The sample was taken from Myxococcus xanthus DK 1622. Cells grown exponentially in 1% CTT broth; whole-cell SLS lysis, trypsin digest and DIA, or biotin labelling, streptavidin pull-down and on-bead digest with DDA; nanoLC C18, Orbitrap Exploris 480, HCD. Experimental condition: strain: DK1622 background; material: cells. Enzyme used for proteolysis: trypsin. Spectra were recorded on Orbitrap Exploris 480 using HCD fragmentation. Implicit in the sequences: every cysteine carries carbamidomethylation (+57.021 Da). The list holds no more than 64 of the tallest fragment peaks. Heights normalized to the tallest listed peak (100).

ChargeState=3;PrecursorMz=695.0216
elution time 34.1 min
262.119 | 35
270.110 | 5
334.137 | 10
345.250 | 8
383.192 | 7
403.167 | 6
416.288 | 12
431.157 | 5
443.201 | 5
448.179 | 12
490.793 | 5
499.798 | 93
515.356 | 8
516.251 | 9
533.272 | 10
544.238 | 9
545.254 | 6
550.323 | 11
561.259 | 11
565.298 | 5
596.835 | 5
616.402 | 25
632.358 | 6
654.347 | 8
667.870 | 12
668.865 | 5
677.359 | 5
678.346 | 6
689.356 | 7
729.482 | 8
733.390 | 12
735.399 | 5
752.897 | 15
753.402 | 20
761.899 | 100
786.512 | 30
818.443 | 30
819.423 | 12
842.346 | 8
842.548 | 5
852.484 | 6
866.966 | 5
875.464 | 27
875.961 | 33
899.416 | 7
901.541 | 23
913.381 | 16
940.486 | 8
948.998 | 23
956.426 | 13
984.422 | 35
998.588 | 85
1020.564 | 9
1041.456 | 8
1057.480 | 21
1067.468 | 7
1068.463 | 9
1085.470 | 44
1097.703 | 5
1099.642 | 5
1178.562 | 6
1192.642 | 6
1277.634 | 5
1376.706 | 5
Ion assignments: no assignments
Likeliest peptide: unassigned